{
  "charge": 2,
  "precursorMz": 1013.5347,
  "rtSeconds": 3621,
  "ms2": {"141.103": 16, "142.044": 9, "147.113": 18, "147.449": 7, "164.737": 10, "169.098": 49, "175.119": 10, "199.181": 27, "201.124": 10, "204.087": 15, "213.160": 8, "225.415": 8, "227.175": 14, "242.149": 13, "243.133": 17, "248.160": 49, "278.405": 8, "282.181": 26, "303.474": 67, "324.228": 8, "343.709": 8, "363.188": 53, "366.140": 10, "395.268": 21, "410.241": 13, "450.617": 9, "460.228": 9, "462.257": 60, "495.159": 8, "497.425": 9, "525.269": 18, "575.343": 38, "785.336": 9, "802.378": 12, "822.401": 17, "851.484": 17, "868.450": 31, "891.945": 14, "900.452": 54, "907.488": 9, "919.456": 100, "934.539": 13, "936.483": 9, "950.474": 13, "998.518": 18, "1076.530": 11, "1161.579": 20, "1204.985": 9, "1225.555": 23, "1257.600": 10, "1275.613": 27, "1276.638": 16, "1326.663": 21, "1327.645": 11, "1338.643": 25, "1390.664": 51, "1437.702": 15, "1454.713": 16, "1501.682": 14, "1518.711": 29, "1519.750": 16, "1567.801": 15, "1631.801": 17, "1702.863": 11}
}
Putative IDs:
1. ILPALQDNYM[+15.9949]YLIVDTK (99%)
Modified residues: oxidation on M10
Molecular formula: C93H148N20O28S
Bonds covered: 15 of 16
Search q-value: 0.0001
Fragment annotation:
* 141.103 = int PA-CO
* 147.113 = y1
* 169.098 = int PA
* 199.181 = a2
* 213.160 = int IV
* 227.175 = b2
* 242.149 = int LQ
* 248.160 = y2
* 282.181 = int LPA
* 324.228 = b3
* 363.188 = y3
* 395.268 = b4
* 410.241 = int PALQ
* 462.257 = y4
* 525.269 = int PALQD
* 575.343 = y5
* 851.484 = y7
* 868.450 = y15-CH4SO²⁺
* 891.945 = y15-NH3²⁺
* 900.452 = y15²⁺
* 998.518 = y8
* 1161.579 = y9
* 1257.600 = y10-H2O
* 1275.613 = y10
* 1326.663 = y11-CH4SO
* 1338.643 = b11
* 1390.664 = y11
* 1454.713 = y12-CH4SO
* 1501.682 = y12-NH3
* 1518.711 = y12
* 1567.801 = y13-CH4SO
* 1631.801 = y13
* 1702.863 = y14

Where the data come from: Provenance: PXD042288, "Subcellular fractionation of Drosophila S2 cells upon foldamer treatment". The sample material stems from Drosophila melanogaster. Cleaved with trypsin. The mass spectrometer used was Q Exactive HF, with HCD as the fragmentation method.